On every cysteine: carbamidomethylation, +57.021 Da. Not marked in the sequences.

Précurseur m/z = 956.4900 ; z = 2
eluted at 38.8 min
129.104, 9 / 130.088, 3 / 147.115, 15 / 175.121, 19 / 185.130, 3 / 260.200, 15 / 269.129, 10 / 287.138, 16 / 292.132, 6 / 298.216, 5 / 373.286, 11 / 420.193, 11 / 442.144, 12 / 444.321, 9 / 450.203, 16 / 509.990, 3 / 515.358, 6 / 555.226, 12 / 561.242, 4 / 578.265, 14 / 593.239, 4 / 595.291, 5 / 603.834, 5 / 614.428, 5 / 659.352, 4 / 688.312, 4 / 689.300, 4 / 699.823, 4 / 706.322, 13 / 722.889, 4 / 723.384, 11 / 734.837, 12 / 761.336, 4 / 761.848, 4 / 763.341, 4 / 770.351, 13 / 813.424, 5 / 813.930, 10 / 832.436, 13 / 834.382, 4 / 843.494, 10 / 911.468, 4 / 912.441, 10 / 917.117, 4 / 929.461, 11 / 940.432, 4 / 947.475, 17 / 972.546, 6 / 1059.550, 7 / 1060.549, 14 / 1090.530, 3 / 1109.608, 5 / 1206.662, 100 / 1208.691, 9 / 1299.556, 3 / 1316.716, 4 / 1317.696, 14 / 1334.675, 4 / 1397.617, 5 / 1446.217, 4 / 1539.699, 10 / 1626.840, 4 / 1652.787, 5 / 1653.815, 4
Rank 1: ASQYQQPHENDVAALLK - confident, 99%
Elemental formula: C83H130N24O28
Monoisotopic mass: 1910.9486 Da
Precursor mass error: +8.8 ppm
Explained intensity: 73%
Bond coverage: 13 of 16
From protein: Adenylyl cyclase-associated protein 2 (CAP2, P40123)
Protein positions: 92-108
Protein's organism: Homo sapiens
Observed mass: 1910.965 Da
Annotated peaks: [(129.104, "y1-H2O"), (130.088, "y1-NH3"), (147.115, "y1"), (185.130, "internal AL"), (260.200, "y2"), (269.129, "b3-H2O"), (287.138, "b3"), (292.132, "internal QY"), (298.216, "internal ALL"), (373.286, "y3"), (420.193, "internal QYQ"), (444.321, "y4"), (450.203, "b4"), (515.358, "y5"), (561.242, "b5-NH3"), (578.265, "b5"), (593.239, "internal PHEND"), (603.834, "y11²⁺"), (614.428, "y6"), (659.352, "y12-NH3²⁺"), (688.312, "b6-H2O"), (689.300, "b6-NH3"), (706.322, "b6"), (722.889, "y13-H2O²⁺"), (723.384, "y13-NH3²⁺"), (734.837, "b13²⁺"), (761.336, "b14-H2O²⁺"), (761.848, "b14-NH3²⁺"), (770.351, "b14²⁺"), (813.424, "y14²⁺"), (843.494, "y8"), (912.441, "a8"), (940.432, "b8"), (947.475, "precursor-H2O²⁺"), (972.546, "y9"), (1109.608, "y10"), (1206.662, "y11"), (1316.716, "y12-H2O"), (1317.696, "y12-NH3"), (1397.617, "b12"), (1539.699, "b14"), (1652.787, "b15")]

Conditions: This one is from Homo sapiens. Fragmentation by HCD.